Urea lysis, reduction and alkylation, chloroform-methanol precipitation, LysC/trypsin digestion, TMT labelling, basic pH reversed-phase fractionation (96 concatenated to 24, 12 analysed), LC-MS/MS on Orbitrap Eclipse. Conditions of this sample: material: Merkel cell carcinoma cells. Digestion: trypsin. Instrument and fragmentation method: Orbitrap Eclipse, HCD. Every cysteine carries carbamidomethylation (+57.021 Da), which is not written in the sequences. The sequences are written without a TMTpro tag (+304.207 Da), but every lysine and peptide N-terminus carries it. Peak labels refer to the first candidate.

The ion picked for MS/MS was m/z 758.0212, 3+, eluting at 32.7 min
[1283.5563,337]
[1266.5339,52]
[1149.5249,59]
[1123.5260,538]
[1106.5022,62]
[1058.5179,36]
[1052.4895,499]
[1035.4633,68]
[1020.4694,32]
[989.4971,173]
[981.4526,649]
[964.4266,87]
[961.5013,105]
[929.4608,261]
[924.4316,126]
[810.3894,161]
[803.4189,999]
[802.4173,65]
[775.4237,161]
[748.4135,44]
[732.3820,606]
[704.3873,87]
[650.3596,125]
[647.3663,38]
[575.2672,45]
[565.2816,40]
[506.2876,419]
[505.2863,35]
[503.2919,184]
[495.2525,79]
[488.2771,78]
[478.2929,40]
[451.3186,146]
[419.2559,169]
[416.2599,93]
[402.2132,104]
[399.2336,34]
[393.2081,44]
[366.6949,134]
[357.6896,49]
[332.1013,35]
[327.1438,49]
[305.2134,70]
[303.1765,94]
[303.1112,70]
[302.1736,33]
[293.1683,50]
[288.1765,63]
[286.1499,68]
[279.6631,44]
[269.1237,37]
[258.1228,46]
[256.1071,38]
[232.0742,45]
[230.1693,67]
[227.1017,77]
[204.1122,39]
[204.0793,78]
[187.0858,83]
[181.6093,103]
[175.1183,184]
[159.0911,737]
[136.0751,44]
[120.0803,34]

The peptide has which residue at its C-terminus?
R, arginine.

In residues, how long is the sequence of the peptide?
Residue count: 17.

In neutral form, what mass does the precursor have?
A neutral mass of 2271.042 Da follows from (m/z − 1.00728) × 3.

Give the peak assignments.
{"y1": 175.1183, "y2": 303.1765, "y3": 416.2599, "y4": 503.2919, "y5": 650.3596, "y6": 810.3894, "y7": 924.4316, "y8": 981.4526, "y9": 1052.4895, "y10": 1123.5260, "y11": 1283.5563, "b1": 419.2559, "b2": 506.2876, "b4": 732.3820, "b5": 803.4189, "b6": 989.4971, "b7": 1149.5249, "y2-NH3": 286.1499, "y3-NH3": 399.2336, "y8-NH3": 964.4266, "y9-NH3": 1035.4633, "y10-NH3": 1106.5022, "y11-NH3": 1266.5339, "b2-H2O": 488.2771, "a2": 478.2929, "a4": 704.3873, "a5": 775.4237, "a6": 961.5013, "int(CA-CO)": 204.0793, "int(PE)": 227.1017, "int(CA)": 232.0742, "int(AW)": 258.1228, "int(CAA)": 303.1112, "int(GNC)": 332.1013, "F immonium": 120.0803, "W immonium": 159.0911, "intact tag": 305.2134}

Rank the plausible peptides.
NSPEAWCAAGNCFSLQR
Match confidence: very high
Could also be: n/a

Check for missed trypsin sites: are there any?
No missed cleavages.